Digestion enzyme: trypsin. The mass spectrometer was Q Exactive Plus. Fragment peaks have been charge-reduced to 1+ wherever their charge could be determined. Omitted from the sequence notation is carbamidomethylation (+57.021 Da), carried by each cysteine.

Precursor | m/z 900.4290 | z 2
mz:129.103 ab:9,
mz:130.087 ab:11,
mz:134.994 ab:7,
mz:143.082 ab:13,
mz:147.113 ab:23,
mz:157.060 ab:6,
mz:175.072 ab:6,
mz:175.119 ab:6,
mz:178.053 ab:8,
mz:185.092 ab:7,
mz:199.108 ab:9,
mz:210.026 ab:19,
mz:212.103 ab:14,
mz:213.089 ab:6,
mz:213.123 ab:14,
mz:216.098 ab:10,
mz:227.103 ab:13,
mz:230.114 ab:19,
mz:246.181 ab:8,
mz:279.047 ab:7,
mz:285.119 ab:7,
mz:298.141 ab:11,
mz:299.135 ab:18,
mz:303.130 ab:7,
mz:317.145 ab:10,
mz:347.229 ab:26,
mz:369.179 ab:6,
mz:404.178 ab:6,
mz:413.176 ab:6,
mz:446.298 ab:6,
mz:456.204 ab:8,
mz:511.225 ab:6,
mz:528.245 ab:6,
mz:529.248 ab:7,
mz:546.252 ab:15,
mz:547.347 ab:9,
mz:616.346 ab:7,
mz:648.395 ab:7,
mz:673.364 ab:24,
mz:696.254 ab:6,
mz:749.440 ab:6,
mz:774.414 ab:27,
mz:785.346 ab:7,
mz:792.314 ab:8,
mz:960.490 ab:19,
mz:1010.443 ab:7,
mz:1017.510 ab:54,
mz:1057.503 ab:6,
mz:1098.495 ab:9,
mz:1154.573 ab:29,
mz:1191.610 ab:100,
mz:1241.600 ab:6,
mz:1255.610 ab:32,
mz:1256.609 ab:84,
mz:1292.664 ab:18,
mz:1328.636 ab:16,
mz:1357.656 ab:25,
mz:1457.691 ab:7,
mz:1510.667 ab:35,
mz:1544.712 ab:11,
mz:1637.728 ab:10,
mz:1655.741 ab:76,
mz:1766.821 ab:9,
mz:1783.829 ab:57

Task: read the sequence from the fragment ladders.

The precursor sits at m/z 900.4290 with charge 2+, so the neutral mass is 1798.843 Da.

For the y series, read from the C-terminus and start from water plus a proton (19.018):
y1 147.113: +128.095 = K
y2 246.181: +99.068 = V
y3 347.229: +101.048 = T
y4 446.298: +99.069 = V
y5 547.347: +101.049 = T
y6 648.395: +101.048 = T
y7 749.440: +101.045 = T
Gap from the last y ion to MH+: 1050.41 = an unread stretch

b series read N-terminus first; origin at a proton (1.007):
b2 143.082: +142.075 = tentatively A + A
b3 230.114: +87.032 = S
b4 317.145: +87.031 = S
b6 546.252: +229.107 = maybe Q + T; order not shown

b 546.252 plus y 749.440 differs from the neutral mass plus two protons by 505.17 = an unread stretch

Together the steps give <gap 142.075>SS<gap 229.107><gap 505.17>TTTVTVK, with each open stretch written as its mass.

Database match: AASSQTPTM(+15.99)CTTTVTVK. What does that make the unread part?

- AA: calculated 142.074, observed 142.075
- QT: calculated 229.106, observed 229.107
- PTM(+15.99)C(+57.02): calculated 505.166, observed 505.17
Total: 1798.844 Da calculated, 1798.843 Da from the precursor.

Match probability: 99%
Interpreted peaks: y1-H2O at 129.103, y1-NH3 at 130.087, b2 at 143.082, y1 at 147.113, b3-H2O at 212.103, b3 at 230.114, y2 at 246.181, b4-H2O at 299.135, b4 at 317.145, y3 at 347.229, y4 at 446.298, b6-H2O at 528.245, b6 at 546.252, y5 at 547.347, y6 at 648.395, y7 at 749.440